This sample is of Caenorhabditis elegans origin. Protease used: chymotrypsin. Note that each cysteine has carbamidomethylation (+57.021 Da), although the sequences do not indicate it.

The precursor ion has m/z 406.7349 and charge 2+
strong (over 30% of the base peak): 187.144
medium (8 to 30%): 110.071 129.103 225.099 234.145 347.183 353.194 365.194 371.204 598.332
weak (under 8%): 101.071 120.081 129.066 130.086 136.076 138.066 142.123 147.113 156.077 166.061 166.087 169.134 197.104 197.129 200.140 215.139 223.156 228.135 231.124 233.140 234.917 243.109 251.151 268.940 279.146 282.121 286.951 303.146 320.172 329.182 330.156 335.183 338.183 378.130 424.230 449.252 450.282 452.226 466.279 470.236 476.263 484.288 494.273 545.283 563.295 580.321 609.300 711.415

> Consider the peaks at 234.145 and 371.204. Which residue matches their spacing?
Observed difference: 137.059. Matching residue: histidine (H). Residue mass: 137.059.

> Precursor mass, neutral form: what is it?
In daltons, 811.455, from (m/z − 1.00728) × 2.

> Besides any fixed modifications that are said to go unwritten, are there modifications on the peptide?
The answer is no.

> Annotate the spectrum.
{"a2": 187.144, "y3": 371.204, "immonium H": 110.071, "internal NLH": 365.194, "y5": 598.332, "internal HS": 225.099, "y3-18": 353.194, "y2": 234.145, "y1-18": 129.103, "internal LH": 251.151, "y4": 484.288, "b2": 215.139, "internal NLHS": 452.226, "y5-18": 580.321, "internal LHS-18": 320.172, "internal IN": 228.135, "internal IN-28": 200.140, "y6": 711.415, "b3": 329.182, "y4-18": 466.279, "internal LH-28": 223.156, "b2-18": 197.129, "internal LHS": 338.183, "y1": 147.113, "y1-17": 130.086, "internal HS-28": 197.104}

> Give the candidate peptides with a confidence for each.
TINLHSK
Chance of being right: 0.99
Could also be: nothing close

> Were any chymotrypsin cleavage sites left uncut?
Total missed: 1 (after L4).

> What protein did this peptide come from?
32 kDa beta-galactoside-binding lectin (lec-1, P36573), residues 41 to 47.

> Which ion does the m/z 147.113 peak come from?
The annotation at m/z 147.113 is y1, which stands for the last residue (K), charge 1+.